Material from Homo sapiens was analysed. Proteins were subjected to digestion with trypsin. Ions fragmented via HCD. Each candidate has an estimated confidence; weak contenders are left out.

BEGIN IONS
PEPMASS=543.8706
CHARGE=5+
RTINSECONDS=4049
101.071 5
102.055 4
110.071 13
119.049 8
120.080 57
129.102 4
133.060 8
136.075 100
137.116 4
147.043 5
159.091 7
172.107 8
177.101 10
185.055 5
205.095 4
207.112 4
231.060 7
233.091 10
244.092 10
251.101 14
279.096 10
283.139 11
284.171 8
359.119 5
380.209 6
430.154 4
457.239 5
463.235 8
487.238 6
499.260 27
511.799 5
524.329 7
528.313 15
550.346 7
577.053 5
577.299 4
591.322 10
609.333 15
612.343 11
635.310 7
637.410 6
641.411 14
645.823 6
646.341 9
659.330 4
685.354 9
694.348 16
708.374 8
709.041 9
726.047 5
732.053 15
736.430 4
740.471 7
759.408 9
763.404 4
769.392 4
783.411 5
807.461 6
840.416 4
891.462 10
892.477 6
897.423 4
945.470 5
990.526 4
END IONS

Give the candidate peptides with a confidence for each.
YDDQAWARPPKPPTFGEFLSQHK [99%]

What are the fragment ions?
101.07 [imm Q], 102.06 [imm E], 110.07 [imm H], 120.08 [imm F], 129.10 [y1-H2O], 136.08 [imm Y], 159.09 [imm W], 177.10 [FG-CO internal], 205.10 [FG internal], 231.06 [DD internal], 244.09 [DQ internal], 251.10 [a2], 279.10 [b2], 284.17 [y2], 359.12 [DDQ internal], 380.21 [y6++], 430.15 [DDQA internal], 463.24 [y12+++], 499.26 [y4], 612.34 [y5], 645.82 [y11++], 646.34 [y17+++], 694.35 [y12++], 708.37 [y18+++], 732.05 [y19+++], 759.41 [y6], 945.47 [y8]